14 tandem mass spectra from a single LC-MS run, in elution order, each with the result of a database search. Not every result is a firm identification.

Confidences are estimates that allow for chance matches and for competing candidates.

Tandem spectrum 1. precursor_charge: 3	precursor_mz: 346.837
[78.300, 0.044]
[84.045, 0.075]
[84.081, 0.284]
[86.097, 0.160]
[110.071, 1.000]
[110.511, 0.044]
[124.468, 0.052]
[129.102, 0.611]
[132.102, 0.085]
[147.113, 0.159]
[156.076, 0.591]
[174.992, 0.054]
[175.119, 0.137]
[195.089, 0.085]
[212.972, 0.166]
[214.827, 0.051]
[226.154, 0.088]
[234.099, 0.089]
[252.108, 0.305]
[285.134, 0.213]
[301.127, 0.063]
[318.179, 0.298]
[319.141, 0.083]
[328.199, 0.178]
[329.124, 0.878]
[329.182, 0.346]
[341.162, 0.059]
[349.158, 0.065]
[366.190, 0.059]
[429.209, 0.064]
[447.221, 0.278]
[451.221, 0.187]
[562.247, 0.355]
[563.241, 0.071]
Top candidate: HGGPKDEE[Methyl]R
Estimated confidence: likely, 80%
Next best: HGGPKDE[Methyl]ER, unlikely, 10%
The site of the modification is ambiguous.
Explained peaks (top candidate): 175.119 = y_1; 318.179 = y_2; 447.221 = y_3; 562.247 = y_4; 451.221 = y_8++; 195.089 = b_2; 252.108 = b_3; 349.158 = b_4; 429.209 = y_3-H2O; 234.099 = b_3-H2O; 341.162 = precursor-NH3+++; 226.154 = internal PK; 84.045 = Imm-E-H2O; 84.081 = Imm-K-NH3; 110.071 = Imm-H

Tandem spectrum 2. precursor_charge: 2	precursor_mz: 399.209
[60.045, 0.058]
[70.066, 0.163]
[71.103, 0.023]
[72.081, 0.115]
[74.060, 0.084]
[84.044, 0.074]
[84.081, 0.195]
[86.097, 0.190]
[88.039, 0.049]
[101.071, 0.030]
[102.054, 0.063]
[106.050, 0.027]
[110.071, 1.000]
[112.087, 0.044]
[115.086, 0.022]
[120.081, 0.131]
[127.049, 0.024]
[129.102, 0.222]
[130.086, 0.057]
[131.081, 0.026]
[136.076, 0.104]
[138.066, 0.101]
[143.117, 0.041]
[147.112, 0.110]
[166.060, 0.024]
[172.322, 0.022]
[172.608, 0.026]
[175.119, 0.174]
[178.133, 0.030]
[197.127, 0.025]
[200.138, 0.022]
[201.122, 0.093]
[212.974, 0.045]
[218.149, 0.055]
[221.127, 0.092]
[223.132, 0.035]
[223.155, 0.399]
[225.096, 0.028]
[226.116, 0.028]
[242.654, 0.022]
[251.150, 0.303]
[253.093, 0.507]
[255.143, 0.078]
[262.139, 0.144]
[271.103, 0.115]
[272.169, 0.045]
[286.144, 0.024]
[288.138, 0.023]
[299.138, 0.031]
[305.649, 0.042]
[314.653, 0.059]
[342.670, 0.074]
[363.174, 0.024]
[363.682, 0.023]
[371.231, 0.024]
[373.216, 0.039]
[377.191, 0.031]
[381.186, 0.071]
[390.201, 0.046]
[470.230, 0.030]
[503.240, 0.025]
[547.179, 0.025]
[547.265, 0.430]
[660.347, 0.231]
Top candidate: HISP[Oxidation]EAK
Estimated confidence: possible, 60%
Next best: something else, possible, 40%
Explained peaks: 147.112 = y_1; 218.149 = y_2; 547.265 = y_5; 660.347 = y_6; 251.150 = b_2; 226.116 = b_4++; 129.102 = y_1-H2O; 130.086 = y_1-NH3; 200.138 = y_2-H2O; 201.122 = y_2-NH3; 223.155 = a_2; 390.201 = precursor-H2O++; 60.045 = Imm-S; 70.066 = Imm-P; 84.044 = Imm-E-H2O; 84.081 = Imm-K-NH3; 86.097 = Imm-L/I; 102.054 = Imm-E; 110.071 = Imm-H

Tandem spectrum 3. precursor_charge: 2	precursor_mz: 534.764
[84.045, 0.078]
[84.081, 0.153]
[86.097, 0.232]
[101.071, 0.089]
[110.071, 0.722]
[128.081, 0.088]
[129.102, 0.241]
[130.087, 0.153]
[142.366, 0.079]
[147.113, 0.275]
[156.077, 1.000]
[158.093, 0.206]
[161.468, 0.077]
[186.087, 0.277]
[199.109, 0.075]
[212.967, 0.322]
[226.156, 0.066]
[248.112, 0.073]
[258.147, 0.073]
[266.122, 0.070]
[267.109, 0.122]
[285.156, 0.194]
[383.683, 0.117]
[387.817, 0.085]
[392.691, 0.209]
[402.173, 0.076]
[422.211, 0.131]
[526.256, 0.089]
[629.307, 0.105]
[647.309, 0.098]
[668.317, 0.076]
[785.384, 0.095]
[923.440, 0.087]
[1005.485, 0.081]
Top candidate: NAVHTYVQH
Estimated confidence: confident, 99%
Modified residues: none | Calculated mass: 1067.5148 Da | Explained intensity: 61% | Taxon: Bos taurus | Peptide ends: one end was not made by the enzyme
Explained peaks: 156.077 = y_1; 647.309 = y_5; 392.691 = y_6++; 186.087 = b_2; 285.156 = b_3; 422.211 = b_4; 266.122 = y_2-H2O; 267.109 = y_2-NH3; 629.307 = y_5-H2O; 383.683 = y_6-H2O++; 668.317 = b_6-H2O; 158.093 = a_2; 526.256 = precursor-NH3++; 84.045 = Imm-Q-NH3; 101.071 = Imm-Q; 110.071 = Imm-H

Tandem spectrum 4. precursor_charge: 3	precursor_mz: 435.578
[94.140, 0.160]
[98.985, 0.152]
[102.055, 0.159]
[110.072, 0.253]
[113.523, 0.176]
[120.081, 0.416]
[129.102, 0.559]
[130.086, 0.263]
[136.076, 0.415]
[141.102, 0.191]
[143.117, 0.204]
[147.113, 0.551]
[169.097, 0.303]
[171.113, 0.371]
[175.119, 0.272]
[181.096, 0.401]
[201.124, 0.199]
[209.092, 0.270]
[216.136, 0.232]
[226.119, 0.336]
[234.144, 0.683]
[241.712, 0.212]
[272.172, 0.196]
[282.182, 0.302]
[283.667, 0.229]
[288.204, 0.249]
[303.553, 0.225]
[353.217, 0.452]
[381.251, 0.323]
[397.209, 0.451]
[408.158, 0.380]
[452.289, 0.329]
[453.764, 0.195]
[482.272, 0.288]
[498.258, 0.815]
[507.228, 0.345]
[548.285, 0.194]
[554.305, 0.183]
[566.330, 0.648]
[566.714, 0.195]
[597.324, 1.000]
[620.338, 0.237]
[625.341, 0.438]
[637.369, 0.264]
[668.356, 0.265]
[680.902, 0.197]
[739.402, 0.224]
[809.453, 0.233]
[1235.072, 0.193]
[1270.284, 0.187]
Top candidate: APALVNAAVTYSK
Estimated confidence: confident, 98%
Modified residues: none | Calculated mass: 1303.7136 Da | Explained intensity: 58%
Explained peaks: 147.113 = y_1; 234.144 = y_2; 397.209 = y_3; 498.258 = y_4; 597.324 = y_5; 668.356 = y_6; 739.402 = y_7; 169.097 = b_2; 353.217 = b_4; 452.289 = b_5; 566.330 = b_6; 637.369 = b_7; 129.102 = y_1-H2O; 130.086 = y_1-NH3; 216.136 = y_2-H2O; 620.338 = b_7-NH3; 141.102 = a_2; 143.117 = internal AV-CO; 171.113 = internal AV; 201.124 = internal VT; 282.182 = internal PAL; 381.251 = internal PALV; 136.076 = Imm-Y

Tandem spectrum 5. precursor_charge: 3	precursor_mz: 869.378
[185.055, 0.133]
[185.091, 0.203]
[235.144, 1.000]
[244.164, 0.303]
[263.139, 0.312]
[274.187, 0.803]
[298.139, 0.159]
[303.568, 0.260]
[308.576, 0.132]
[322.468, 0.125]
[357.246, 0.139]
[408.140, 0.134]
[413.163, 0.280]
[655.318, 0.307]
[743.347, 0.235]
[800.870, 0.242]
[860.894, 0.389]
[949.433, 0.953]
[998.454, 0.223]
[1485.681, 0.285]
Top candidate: VYEDSDPAEN[Deamidated]GGPLYDEVHEDVR
Estimated confidence: probable, 90%
Modified residues: deamidation on N10 | Calculated mass: 2605.1092 Da | Explained intensity: 75% | Taxon: Bos taurus
Explained peaks: 274.187 = y_2; 655.318 = y_5; 998.454 = y_8; 1485.681 = y_13; 743.347 = y_13++; 800.870 = y_14++; 949.433 = y_17++; 263.139 = b_2; 235.144 = a_2; 298.139 = internal PAE; 408.140 = internal YED; 413.163 = internal DPAE

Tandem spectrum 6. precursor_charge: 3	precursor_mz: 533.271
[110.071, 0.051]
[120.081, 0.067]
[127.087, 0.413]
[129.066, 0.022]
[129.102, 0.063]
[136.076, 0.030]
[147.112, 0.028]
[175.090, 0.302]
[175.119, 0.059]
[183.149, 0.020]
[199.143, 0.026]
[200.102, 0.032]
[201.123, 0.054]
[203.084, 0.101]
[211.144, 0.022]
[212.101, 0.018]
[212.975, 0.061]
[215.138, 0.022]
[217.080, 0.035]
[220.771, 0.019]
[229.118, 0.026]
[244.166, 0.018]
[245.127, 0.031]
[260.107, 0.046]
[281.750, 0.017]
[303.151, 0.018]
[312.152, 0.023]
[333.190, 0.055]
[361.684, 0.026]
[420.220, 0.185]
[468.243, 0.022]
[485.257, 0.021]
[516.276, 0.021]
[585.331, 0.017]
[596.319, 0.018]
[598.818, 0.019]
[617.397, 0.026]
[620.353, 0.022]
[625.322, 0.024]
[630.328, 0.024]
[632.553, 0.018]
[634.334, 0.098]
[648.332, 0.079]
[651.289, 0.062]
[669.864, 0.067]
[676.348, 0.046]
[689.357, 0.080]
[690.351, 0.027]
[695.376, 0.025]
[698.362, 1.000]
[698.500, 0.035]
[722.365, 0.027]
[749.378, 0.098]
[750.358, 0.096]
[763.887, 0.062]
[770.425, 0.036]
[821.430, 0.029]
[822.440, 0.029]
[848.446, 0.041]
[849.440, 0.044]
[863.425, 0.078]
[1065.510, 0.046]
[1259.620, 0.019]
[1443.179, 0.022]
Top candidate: none found

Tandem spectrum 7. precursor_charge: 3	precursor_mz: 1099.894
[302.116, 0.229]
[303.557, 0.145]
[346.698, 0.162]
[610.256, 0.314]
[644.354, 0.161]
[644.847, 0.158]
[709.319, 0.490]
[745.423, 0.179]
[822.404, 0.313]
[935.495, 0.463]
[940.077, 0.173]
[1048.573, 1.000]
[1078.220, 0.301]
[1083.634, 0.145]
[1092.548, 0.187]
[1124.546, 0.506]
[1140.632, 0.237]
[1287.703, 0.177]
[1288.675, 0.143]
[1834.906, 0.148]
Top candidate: TGGGEHAVLLLPGM[Oxidation]LGSGETDFGPQIENLNKK via the M+2 peak
Estimated confidence: possible, 60%
Next best: TGGGEHAVLLLP[Oxidation]GMLGSGETDFGPQIENLNKK via the M+2 peak, unlikely, 25%
The site of the modification is ambiguous.
Taxon: Bos taurus
Explained peaks (top candidate): 745.423 = y_6; 1140.632 = y_10; 1287.703 = y_11; 644.354 = y_11++; 1124.546 = y_21++; 610.256 = b_7; 709.319 = b_8; 822.404 = b_9; 935.495 = b_10; 1048.573 = b_11; 1092.548 = y_21-CH4SO++; 302.116 = internal PGM[Oxidation]

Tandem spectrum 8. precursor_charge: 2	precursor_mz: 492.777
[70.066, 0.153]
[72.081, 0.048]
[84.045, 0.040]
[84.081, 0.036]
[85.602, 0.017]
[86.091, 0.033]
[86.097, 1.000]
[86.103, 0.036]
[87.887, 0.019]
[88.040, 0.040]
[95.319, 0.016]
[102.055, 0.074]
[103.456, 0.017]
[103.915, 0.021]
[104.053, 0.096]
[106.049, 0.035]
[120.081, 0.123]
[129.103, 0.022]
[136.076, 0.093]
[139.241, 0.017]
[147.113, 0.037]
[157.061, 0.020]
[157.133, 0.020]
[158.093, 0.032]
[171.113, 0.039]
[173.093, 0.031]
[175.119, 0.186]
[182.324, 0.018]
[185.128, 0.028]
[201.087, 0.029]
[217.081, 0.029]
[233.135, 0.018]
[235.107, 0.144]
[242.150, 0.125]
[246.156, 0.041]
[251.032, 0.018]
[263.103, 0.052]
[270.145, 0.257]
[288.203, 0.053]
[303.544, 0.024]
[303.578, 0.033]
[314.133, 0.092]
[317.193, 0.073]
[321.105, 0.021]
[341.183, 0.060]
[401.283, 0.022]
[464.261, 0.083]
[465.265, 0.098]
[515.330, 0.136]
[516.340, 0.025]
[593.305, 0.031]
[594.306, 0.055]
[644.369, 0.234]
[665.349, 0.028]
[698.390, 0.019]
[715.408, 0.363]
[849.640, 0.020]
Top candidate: [Formyl]-GALAENLLR
Estimated confidence: probable, 85%
Next best: something else, unlikely, 15%
Modified residues: formylation on the N-terminus | Calculated mass: 983.5400 Da | Explained intensity: 60% | Taxon: Bos taurus
Explained peaks: 175.119 = y_1; 288.203 = y_2; 401.283 = y_3; 515.330 = y_4; 644.369 = y_5; 715.408 = y_6; 157.061 = b_2; 270.145 = b_3; 341.183 = b_4; 158.093 = y_1-NH3; 698.390 = y_6-NH3; 242.150 = a_3; 157.133 = internal AL-CO; 173.093 = internal AE-CO; 185.128 = internal AL; 201.087 = internal AE; 84.045 = Imm-E-H2O; 86.097 = Imm-L/I; 102.055 = Imm-E

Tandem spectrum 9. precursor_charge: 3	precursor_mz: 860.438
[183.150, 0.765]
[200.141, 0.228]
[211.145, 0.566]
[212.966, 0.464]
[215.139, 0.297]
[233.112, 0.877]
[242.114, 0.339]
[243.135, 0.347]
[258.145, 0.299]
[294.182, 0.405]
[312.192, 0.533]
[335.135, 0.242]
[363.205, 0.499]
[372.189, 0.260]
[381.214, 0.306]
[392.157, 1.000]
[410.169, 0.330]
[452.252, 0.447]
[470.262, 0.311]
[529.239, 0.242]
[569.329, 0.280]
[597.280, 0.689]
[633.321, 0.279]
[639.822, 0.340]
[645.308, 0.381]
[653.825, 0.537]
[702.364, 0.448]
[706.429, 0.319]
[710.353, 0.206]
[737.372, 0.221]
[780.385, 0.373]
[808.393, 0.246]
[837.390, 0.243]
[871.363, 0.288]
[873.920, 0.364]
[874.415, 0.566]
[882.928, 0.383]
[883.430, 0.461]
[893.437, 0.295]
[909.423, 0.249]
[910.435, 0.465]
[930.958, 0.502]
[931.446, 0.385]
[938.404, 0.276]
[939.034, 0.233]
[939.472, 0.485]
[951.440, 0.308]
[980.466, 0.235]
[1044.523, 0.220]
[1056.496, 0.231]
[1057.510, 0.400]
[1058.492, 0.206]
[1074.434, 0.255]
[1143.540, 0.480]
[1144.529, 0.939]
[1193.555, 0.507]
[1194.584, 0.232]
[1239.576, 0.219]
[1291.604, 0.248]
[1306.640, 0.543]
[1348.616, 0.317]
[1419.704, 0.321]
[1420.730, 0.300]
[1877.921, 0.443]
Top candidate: LEGTNVHEAQNILSNSGLPITSAVD
Estimated confidence: probable, 90%
Modified residues: none | Calculated mass: 2578.2875 Da | Explained intensity: 46% | Peptide ends: one end was not made by the enzyme
Explained peaks: 233.112 = y_2; 702.364 = y_7; 243.135 = b_2; 951.440 = b_9; 1193.555 = b_11; 597.280 = b_11++; 1306.640 = b_12; 653.825 = b_12++; 1419.704 = b_13; 710.353 = b_13++; 882.928 = b_17++; 1877.921 = b_18; 939.472 = b_18++; 1044.523 = b_20++; 1143.540 = y_12-NH3; 645.308 = b_12-NH3++; 873.920 = b_17-H2O++; 874.415 = b_17-NH3++; 930.958 = b_18-NH3++; 215.139 = a_2; 258.145 = internal SGL; 294.182 = internal PIT-H2O; 312.192 = internal PIT; 372.189 = internal GTNV; 470.262 = internal PITSA; 569.329 = internal PITSAV; 883.430 = b_17++ 13C

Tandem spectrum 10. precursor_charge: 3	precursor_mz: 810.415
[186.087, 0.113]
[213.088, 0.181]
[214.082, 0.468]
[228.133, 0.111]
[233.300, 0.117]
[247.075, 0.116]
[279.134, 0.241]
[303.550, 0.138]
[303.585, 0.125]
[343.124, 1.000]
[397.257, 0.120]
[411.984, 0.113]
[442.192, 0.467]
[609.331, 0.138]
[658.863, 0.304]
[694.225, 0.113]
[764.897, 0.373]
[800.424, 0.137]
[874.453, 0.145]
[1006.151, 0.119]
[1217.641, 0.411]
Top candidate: [Formyl]-GGAEVQIFAPDVPQMHVIDHIK
Estimated confidence: possible, 40%
Next best: something else, possible, 60%
Explained peaks: 397.257 = y_3; 1217.641 = y_10; 609.331 = y_10++; 658.863 = y_11++; 764.897 = y_13++; 800.424 = y_14++; 214.082 = b_3; 343.124 = b_4; 442.192 = b_5; 186.087 = a_3; 213.088 = internal PD; 228.133 = internal VQ

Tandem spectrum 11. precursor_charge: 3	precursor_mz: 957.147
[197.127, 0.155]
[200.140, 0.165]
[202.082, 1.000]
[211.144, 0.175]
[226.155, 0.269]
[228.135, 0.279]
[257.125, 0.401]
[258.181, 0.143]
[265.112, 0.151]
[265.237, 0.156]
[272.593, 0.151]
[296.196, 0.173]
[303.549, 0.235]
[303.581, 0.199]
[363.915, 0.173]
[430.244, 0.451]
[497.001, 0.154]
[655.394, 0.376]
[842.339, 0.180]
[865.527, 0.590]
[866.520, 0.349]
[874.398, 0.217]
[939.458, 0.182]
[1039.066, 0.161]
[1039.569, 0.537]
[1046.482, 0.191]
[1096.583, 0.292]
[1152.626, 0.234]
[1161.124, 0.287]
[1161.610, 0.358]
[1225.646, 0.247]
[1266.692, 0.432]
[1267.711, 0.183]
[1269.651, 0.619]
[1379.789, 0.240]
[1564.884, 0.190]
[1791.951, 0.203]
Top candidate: SGGMSEEDATLNLNAINLC[Propionamide]PLPKPWK
Estimated confidence: probable, 90%
Modified residues: propionamide on C19 | Calculated mass: 2868.4150 Da | Explained intensity: 56% | Taxon: Bos taurus | Peptide ends: one end was not made by the enzyme
Explained peaks: 430.244 = y_3; 655.394 = y_5; 865.527 = y_7; 1039.569 = y_8; 1266.692 = y_10; 1379.789 = y_11; 1564.884 = y_13; 1039.066 = y_18++; 1096.583 = y_19++; 1161.124 = y_20++; 1225.646 = y_21++; 202.082 = b_3; 1152.626 = y_20-NH3++; 200.140 = internal LN-CO; 211.144 = internal PL; 226.155 = internal PK; 228.135 = internal LN

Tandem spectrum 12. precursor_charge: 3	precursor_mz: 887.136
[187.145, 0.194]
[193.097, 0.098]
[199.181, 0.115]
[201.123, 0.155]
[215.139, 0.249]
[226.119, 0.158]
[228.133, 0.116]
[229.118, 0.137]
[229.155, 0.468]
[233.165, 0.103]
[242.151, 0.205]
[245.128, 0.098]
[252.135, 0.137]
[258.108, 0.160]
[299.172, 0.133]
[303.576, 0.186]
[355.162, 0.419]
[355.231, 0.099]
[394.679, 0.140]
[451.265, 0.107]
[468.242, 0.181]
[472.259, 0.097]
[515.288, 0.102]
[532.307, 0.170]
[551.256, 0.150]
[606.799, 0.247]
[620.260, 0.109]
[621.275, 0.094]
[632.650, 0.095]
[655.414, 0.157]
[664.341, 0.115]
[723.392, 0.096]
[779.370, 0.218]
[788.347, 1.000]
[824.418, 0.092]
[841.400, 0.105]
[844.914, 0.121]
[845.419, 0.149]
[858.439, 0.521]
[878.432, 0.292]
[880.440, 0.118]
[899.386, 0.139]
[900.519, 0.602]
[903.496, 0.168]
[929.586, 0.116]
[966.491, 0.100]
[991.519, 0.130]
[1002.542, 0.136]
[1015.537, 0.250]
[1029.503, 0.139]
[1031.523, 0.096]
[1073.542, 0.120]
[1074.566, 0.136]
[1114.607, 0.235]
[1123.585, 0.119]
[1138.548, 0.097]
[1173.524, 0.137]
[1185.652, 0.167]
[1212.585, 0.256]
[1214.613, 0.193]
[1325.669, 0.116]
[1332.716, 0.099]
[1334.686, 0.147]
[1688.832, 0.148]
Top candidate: YPELQNLPQELFAVDPSAISQGLK via the M+2 peak
Estimated confidence: probable, 90%
Modified residues: none | Calculated mass: 2656.3748 Da | Explained intensity: 30% | Taxon: Bos taurus
Explained peaks: 532.307 = y_5; 900.519 = y_9; 1015.537 = y_10; 1114.607 = y_11; 1185.652 = y_12; 1332.716 = y_13; 723.392 = y_14++; 858.439 = b_7; 1212.585 = b_10; 1325.669 = b_11; 515.288 = y_5-NH3; 841.400 = b_7-NH3; 299.172 = internal QGL; 355.162 = internal PQE; 468.242 = internal PELQ

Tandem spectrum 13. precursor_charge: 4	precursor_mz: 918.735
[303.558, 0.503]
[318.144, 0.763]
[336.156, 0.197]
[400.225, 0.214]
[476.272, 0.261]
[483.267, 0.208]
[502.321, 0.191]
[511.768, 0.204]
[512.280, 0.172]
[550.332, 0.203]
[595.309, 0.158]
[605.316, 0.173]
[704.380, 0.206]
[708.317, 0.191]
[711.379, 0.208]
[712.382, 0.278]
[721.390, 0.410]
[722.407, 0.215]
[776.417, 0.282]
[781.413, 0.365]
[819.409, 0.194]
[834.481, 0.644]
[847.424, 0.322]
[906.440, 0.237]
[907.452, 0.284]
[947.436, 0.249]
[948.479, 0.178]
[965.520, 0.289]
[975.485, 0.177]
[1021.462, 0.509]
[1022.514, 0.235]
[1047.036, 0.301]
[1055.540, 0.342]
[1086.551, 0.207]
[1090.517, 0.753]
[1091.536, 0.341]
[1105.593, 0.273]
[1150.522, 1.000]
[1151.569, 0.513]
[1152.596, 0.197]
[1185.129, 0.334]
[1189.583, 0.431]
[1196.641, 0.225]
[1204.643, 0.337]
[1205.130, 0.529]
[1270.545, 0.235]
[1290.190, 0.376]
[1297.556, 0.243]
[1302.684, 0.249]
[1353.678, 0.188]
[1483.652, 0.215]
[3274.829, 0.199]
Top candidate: HVTVIGGGLMGAGIAQVAAATGHTVVLVDQTEDILEK via the M+1 peak
Estimated confidence: possible, 50%
Next best: HVTVIGGGLMGAGIAQ[Deamidated]VAAATGHTVVLVDQTEDILEK, unlikely, 25%; something else, unlikely, 25%
The extra dalton could be deamidation or an isotope peak.
Explained peaks (top candidate): 502.321 = y_4; 847.424 = y_7; 975.485 = y_8; 1090.517 = y_9; 1189.583 = y_10; 595.309 = y_10++; 1302.684 = y_11; 1055.540 = y_20++; 1204.643 = y_23++; 550.332 = b_5; 721.390 = b_8; 834.481 = b_9; 965.520 = b_10; 483.267 = b_10++; 511.768 = b_11++; 781.413 = b_17++; 1185.129 = b_26++; 1047.036 = y_20-NH3++

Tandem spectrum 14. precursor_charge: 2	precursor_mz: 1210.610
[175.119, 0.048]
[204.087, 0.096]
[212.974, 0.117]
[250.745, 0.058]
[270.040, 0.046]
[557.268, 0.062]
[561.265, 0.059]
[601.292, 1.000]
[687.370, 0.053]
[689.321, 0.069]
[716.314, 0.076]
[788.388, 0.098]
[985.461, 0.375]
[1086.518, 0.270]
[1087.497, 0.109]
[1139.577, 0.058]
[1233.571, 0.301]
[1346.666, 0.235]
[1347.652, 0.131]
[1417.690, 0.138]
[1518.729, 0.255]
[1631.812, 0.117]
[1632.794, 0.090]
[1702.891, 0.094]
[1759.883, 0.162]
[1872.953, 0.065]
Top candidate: VDQGFLGAITALFTPTADPEAER via the M+1 peak
Estimated confidence: confident, 99%
Modified residues: none | Calculated mass: 2418.2067 Da | Explained intensity: 77% | Taxon: Bos taurus
Explained peaks: 175.119 = y_1; 601.292 = y_5; 716.314 = y_6; 985.461 = y_9; 1086.518 = y_10; 1233.571 = y_11; 1346.666 = y_12; 1417.690 = y_13; 1518.729 = y_14; 1631.812 = y_15; 1702.891 = y_16; 1759.883 = y_17; 1872.953 = y_18; 788.388 = b_8

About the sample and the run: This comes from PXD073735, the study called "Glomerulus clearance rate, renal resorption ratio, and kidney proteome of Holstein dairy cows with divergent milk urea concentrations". The origin of the sample is Bos taurus. Sample conditions: strain: German Holstein; material: kidney cortex and medulla; medium: total mixed ration, 15% crude protein. The sample was digested using trypsin. The spectra were recorded on Q Exactive HF.